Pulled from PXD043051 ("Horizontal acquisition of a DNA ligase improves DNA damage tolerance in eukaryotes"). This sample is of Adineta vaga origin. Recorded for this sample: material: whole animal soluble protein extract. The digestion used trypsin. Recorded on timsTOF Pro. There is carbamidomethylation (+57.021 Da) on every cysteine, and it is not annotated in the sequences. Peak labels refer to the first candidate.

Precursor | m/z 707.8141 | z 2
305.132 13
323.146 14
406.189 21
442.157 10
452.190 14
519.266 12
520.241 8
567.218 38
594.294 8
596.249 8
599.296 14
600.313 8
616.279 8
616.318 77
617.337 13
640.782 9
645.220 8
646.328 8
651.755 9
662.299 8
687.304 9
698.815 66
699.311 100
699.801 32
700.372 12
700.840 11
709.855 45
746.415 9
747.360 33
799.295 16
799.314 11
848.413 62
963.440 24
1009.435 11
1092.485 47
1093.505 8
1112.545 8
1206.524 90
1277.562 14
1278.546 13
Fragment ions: 848.413 y7, 963.440 y8, 1092.485 y9, 1206.524 y10, 1277.562 y11, 323.146 b3, 452.190 b4, 567.218 b5, 305.132 b3-H2O, 698.815 prec-H2O++, 699.311 prec-H2O++ iso1
Top candidate: HANQ[+0.9840]DSMPVVCR
Certainty: 0.85
Precursor error: +0.5 ppm | Bonds covered: 5 of 11 | Neutral mass: 1413.614 Da | Order not shown by the fragments: S6-R12